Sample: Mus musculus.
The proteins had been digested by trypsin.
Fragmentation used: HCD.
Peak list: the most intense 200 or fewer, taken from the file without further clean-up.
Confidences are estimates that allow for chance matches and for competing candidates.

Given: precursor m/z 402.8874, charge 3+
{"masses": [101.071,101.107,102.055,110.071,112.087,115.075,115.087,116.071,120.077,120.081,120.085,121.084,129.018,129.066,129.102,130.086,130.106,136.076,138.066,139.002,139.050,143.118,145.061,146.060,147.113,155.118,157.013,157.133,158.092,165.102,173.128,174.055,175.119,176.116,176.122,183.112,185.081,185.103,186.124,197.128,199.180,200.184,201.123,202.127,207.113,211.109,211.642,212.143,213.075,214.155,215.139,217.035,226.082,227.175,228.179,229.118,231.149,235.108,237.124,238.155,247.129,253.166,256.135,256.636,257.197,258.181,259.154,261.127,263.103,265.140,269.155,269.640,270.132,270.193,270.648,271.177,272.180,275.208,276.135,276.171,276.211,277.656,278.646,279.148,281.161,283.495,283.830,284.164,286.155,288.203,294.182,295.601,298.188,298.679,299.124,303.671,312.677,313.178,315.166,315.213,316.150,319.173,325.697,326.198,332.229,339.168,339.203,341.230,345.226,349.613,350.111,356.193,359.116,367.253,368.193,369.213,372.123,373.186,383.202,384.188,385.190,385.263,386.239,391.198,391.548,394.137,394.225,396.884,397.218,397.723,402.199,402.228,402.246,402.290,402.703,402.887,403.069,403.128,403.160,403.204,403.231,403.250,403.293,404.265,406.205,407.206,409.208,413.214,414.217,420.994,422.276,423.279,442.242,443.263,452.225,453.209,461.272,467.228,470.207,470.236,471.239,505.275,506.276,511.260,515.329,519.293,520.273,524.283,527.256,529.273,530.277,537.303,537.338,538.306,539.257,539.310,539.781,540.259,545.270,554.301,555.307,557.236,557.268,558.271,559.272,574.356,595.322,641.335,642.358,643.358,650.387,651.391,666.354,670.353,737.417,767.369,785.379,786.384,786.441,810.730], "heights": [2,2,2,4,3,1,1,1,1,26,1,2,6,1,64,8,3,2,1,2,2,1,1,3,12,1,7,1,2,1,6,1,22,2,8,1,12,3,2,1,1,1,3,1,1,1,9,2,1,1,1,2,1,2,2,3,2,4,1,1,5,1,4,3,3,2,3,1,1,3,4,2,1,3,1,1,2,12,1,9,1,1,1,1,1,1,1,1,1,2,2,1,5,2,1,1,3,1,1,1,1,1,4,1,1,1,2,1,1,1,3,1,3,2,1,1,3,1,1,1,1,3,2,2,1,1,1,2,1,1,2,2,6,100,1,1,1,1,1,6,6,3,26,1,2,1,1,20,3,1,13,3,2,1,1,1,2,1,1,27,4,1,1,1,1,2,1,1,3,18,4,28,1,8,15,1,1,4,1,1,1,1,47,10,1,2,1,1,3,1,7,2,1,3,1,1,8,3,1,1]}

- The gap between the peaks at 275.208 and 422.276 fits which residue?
  The peaks are 147.068 apart, matching phenylalanine (F) with residue mass 147.068.

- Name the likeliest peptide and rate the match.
    (fo)-RIDGSLDFKK - 90%

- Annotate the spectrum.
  {"101.107": "immonium K", "112.087": "immonium R-NH3", "120.081": "immonium F", "121.084": "immonium F isotope", "129.102": "y1-H2O", "130.086": "y1-NH3", "130.106": "y1-H2O isotope", "145.061": "internal-GS", "147.113": "y1", "173.128": "internal-SL-CO", "183.112": "internal-SL-H2O", "185.103": "b1", "201.123": "internal-SL", "202.127": "internal-SL isotope", "207.113": "b3(2+)", "211.642": "y3(2+)", "212.143": "y3(2+) isotope", "229.118": "internal-ID", "235.108": "internal-DF-CO", "257.197": "y2-H2O", "258.181": "y2-NH3", "263.103": "internal-DF", "269.155": "y4(2+)", "270.132": "b5-H2O(2+)", "270.193": "a2", "275.208": "y2", "276.171": "internal-FK", "276.211": "y2 isotope", "281.161": "b2-NH3", "298.188": "b2", "316.150": "internal-SLD", "325.697": "y5(2+)", "326.198": "y5(2+) isotope", "369.213": "y6(2+)", "384.188": "b7-H2O(2+)", "391.198": "internal-DFK", "396.884": "precursor-H2O(3+)", "397.218": "precursor-H2O(3+) isotope", "402.887": "precursor(3+)", "404.265": "y3-H2O", "413.214": "b3", "414.217": "b3 isotope", "422.276": "y3", "423.279": "y3 isotope", "442.242": "a4", "452.225": "b4-H2O", "453.209": "b4-NH3", "470.236": "b4", "471.239": "b4 isotope", "519.293": "y4-H2O", "520.273": "y4-NH3", "529.273": "a5", "530.277": "a5 isotope", "537.303": "y4", "538.306": "y4 isotope", "539.257": "b5-H2O", "539.310": "y4 2nd isotope", "540.259": "b5-H2O isotope", "557.268": "b5", "558.271": "b5 isotope", "559.272": "b5 2nd isotope", "642.358": "a6", "643.358": "a6 isotope", "650.387": "y5", "651.391": "y5 isotope", "670.353": "b6", "737.417": "y6", "767.369": "b7-H2O", "785.379": "b7", "786.384": "b7 isotope"}

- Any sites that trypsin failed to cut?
  After R1 and K9; 2 in total.

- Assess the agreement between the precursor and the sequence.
  From the calculated m/z, 402.8874, an error of -0.1 ppm follows.

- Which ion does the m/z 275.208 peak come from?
  That's y2 at m/z 275.208, in other words the last 2 residues (KK), charge 1+.